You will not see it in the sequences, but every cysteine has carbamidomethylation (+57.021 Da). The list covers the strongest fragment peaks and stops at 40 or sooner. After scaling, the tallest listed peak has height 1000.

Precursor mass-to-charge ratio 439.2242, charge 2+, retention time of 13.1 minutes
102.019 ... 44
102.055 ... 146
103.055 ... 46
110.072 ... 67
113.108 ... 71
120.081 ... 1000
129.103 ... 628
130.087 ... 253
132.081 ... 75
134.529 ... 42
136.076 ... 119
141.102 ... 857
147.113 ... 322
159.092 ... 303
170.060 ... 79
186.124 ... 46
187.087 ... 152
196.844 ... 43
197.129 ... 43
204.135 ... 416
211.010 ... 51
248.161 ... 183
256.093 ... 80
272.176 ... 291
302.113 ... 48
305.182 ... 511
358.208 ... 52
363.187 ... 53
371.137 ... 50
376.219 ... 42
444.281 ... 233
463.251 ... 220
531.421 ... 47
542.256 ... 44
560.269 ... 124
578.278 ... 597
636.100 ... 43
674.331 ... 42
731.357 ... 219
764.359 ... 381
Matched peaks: 147.11 y1 +K, 204.14 y2 +G, 305.18 y3 +T, 376.22 y4 +A, 463.25 y5 +S, 578.28 y6 +D, 764.36 y7 +W, 129.10 y1-H2O, 130.09 y1-NH3, 186.12 y2-H2O, 358.21 y4-H2O, 560.27 y6-H2O, 272.18 a2, 302.11 int. WD, 159.09 W immonium
Peptide call: IWDSATGK, 0.99
Mods: none | Theoretical neutral mass: 876.4341 Da | Precursor mass error: -0.3 ppm | Intensity explained: 53% | Backbone bonds with an ion: 7 of 7 | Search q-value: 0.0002 | Order taken from the database: none

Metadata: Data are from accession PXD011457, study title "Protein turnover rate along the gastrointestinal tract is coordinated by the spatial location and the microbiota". Organism of origin: Mus musculus. Experimental condition: fraction: SAX fraction pH 3. Protein cleavage by trypsin. Fragmentation | HCD.